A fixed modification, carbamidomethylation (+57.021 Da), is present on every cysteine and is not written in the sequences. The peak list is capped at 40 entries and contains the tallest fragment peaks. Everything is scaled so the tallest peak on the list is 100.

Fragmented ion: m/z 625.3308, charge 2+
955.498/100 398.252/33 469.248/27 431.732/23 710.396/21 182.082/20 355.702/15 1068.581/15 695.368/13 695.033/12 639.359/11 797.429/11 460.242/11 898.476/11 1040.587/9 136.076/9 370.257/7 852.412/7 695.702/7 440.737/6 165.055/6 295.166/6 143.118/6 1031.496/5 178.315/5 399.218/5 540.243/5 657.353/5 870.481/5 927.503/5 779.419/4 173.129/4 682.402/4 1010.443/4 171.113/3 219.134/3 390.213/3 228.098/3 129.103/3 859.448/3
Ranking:
  RAAVPSGASTGIY - near certain, 99%
PTMs: none
Error: +0.6 ppm
Bonds covered: 7 of 12
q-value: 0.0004
Peak identities: {"y1": 182.082, "y2": 295.166, "y9": 852.412, "b4": 398.252, "b7": 639.359, "b8": 710.396, "b8^2": 355.702, "b9": 797.429, "b9^2": 399.218, "b10": 898.476, "b11": 955.498, "b12": 1068.581, "b9-H2O": 779.419, "b9-H2O^2": 390.213, "b10-H2O^2": 440.737, "b11-H2O^2": 469.248, "a4": 370.257, "a8": 682.402, "a10": 870.481, "a11": 927.503, "a12": 1040.587, "AV-CO internal": 143.118, "AV internal": 171.113, "imm(Y)": 136.076}

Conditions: Source organism: Homo sapiens. Digestion enzyme: chymotrypsin. MS/MS fragmentation: HCD.